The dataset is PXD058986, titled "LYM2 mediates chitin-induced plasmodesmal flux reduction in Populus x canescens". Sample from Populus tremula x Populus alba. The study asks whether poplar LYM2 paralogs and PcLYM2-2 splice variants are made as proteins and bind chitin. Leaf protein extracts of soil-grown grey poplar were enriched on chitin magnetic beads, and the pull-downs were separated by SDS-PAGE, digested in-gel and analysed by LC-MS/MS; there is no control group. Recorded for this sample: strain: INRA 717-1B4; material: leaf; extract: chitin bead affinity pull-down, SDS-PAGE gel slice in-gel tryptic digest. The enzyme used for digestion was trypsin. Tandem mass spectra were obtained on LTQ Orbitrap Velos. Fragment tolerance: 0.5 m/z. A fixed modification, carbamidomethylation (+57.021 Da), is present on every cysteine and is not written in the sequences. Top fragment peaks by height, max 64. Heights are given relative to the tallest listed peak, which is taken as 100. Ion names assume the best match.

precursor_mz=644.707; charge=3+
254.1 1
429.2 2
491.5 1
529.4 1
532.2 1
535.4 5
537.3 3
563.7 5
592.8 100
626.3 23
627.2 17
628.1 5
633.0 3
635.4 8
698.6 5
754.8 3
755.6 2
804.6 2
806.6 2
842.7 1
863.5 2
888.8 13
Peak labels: y17(3+) at 592.8 | y17(2+) at 888.8 | y10(2+) at 563.7 | y13(2+) at 698.6 | y9(2+) at 535.4 | y14(2+) at 754.8 | b6 at 537.3 | y15(2+) at 804.6 | b9 at 806.6 | b10 at 863.5 | b3 at 254.1
Top candidate: GVPAVIGVLGSIHLPYPSR
Confidence: 0.90
Monoisotopic mass: 1931.0993 Da
Backbone bonds with an ion: 7 of 18
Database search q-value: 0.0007
Measured neutral mass: 1931.099 Da